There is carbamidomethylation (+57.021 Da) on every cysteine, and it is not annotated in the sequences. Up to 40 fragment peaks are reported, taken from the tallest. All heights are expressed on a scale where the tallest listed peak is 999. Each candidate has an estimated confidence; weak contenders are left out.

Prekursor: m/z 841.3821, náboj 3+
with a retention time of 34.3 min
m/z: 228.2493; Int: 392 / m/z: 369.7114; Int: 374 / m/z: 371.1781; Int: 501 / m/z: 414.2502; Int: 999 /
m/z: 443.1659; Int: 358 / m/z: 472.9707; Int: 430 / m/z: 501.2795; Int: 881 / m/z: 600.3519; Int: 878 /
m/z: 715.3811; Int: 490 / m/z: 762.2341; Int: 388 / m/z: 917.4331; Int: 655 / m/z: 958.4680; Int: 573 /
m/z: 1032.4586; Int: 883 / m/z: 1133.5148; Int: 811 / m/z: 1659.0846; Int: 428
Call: CPILGGTSTAESSQTDSDDVSPAAR
Confidence: fairly high
Chemical formula: C100H164N30O44S | Monoisotopic mass: 2521.1238 Da | Share of listed intensity explained: 74% | Observed mass: 2521.124 Da | Residues whose order the peaks leave open: C1-I3, L4-A10, E11-Q14, S17-D18, P22-R25
Fragment matches: 371.1781 (b3), 414.2502 (y4), 501.2795 (y5), 600.3519 (y6), 715.3811 (y7), 917.4331 (y9), 958.4680 (b10), 1032.4586 (y10), 1133.5148 (y11)

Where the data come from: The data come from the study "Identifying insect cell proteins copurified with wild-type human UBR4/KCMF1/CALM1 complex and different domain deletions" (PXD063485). Derived from Trichoplusia ni. Sample details: strain: High Five cells; material: purified recombinant human UBR4/KCMF1/CALM1 complex with copurified insect proteins; extract: HisTrap affinity and size-exclusion purification. Peptides were produced with trypsin as the protease. Instrument and fragmentation method: Orbitrap Exploris 480, HCD.